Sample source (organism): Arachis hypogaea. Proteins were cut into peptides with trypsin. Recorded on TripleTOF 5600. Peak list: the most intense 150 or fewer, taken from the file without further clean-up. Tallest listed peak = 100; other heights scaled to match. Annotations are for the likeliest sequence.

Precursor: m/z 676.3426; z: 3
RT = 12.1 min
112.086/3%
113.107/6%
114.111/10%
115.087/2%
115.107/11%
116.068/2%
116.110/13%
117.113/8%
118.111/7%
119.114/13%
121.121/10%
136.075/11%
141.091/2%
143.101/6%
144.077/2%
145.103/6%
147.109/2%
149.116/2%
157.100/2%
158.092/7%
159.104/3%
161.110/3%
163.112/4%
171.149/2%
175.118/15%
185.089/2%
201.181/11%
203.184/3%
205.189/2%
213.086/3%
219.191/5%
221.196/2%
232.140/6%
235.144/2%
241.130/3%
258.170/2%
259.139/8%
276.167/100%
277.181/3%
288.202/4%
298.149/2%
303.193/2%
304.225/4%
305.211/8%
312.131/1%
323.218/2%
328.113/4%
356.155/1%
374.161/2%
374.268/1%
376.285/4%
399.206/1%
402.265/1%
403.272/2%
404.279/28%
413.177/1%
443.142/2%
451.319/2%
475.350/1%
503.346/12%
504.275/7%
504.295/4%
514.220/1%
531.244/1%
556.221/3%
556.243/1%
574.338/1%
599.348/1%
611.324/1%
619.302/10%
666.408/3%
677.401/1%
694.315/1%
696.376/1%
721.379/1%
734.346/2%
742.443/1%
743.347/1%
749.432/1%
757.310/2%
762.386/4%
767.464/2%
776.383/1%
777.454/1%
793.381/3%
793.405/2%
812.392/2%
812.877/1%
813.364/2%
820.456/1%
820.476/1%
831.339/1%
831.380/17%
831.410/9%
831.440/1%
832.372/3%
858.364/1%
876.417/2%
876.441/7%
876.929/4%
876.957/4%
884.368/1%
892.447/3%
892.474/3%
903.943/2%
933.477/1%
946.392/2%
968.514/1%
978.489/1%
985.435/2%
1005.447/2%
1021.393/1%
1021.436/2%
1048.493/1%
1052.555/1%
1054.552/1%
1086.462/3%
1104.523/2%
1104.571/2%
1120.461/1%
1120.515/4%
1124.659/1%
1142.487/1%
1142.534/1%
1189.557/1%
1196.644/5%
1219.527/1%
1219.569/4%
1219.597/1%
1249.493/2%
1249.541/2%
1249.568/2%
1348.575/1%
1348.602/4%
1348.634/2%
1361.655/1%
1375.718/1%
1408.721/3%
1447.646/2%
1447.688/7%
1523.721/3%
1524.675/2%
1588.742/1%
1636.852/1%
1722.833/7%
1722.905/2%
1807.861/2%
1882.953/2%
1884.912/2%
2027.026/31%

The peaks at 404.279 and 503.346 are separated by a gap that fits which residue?
The gap is 99.067, which matches valine (V), residue mass 99.068.

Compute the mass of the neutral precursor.
The value is 2026.006 Da, the product of (m/z − 1.00728) and 3.

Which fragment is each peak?
175.118 y1 +R, 276.167 y2 +T, 504.275 y4 +LD, 619.302 y5 +D, 734.346 y6 +D, 831.380 y7 +P, 946.392 y8 +D, 1524.675 y13, 812.392 y14 2+ +V, 404.279 b1 +(+304.21)-V, 503.346 b2 +V, 666.408 b3 +Y, 767.464 b4 +T, 1196.644 b8, 1408.721 b10 +PD, 762.386 b11 2+ +D, 1636.852 b12 +L, 876.441 b13 2+ +D, 158.092 y1-NH3, 259.139 y2-NH3, 374.161 y3-NH3, 813.364 y7-H2O, 1142.487 y10-NH3, 749.432 b4-H2O, 376.285 a1, 475.350 a2, 2027.026 parent, 213.086 int DP, 328.113 int DPD, 443.142 int DPDD, 556.221 int PDDLD, 112.086 Imm-R-NH3, 136.075 Imm-Y, 305.211 tag ion, 113.107 reporter ion, 114.111 reporter ion, 115.107 reporter ion, 116.110 reporter ion, 117.113 reporter ion, 118.111 reporter ion, 119.114 reporter ion, 121.121 reporter ion

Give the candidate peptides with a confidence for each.
1) (+304.21)-VVYTTGRDPDDLDTR (confidence 99%)

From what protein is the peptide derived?
D-3-phosphoglycerate dehydrogenase (Ahy_B04g068939, A0A444ZB77), residues 440 to 454.

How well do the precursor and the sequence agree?
-10.6 ppm, based on a calculated m/z of 676.3497.